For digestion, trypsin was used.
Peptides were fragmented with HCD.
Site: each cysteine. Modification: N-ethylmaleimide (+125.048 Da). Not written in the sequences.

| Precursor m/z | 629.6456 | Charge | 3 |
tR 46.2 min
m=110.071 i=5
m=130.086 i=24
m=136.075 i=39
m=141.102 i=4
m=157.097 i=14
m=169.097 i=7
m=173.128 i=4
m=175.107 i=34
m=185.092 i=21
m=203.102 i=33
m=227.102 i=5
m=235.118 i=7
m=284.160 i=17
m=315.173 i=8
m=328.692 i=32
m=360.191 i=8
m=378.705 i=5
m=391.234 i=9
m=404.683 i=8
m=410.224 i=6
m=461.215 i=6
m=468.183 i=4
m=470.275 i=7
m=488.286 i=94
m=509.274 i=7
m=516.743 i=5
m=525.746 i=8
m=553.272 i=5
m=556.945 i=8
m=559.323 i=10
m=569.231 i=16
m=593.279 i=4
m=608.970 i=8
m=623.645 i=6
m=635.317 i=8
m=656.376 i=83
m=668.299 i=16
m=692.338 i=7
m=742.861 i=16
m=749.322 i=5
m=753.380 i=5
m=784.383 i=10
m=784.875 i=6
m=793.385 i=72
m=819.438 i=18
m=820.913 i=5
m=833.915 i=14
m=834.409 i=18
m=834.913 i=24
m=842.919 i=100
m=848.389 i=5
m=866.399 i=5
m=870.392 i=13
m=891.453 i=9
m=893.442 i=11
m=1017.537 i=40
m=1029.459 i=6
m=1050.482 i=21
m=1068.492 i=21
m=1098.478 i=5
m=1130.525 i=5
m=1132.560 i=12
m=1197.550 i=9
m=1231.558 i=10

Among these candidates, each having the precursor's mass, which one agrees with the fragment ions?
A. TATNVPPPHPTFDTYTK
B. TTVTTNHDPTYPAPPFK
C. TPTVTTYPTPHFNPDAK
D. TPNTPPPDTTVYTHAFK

B: TTVTTNHDPTYPAPPFK. Looking at matched b and y ions, we get 1 for A, 20 for B, 1 for C and 1 for D.

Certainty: 99%
What each peak is: y3 = 391.234; y4 = 488.286; y5 = 559.323; y6 = 656.376; y6^2 = 328.692; y7 = 819.438; y7^2 = 410.224; y9 = 1017.537; y9^2 = 509.274; y10 = 1132.560; y11^2 = 635.317; y12^2 = 692.338; y13^2 = 742.861; y14^2 = 793.385; y15^2 = 842.919; y16^2 = 893.442; b2 = 203.102; b8 = 870.392; b10 = 1068.492; b11 = 1231.558; y1-NH3 = 130.086; y4-H2O = 470.275; y14-H2O^2 = 784.383; y14-NH3^2 = 784.875; y15-H2O^2 = 833.915; y15-NH3^2 = 834.409; b2-H2O = 185.092; b3-H2O = 284.160; b10-H2O = 1050.482; b10-H2O^2 = 525.746; a2 = 175.107; precursor-H2O^3 = 623.645; PA-CO internal = 141.102; PA internal = 169.097; TNHD internal = 468.183; immonium H = 110.071; immonium Y = 136.075; y15-NH3^2 M+1 = 834.913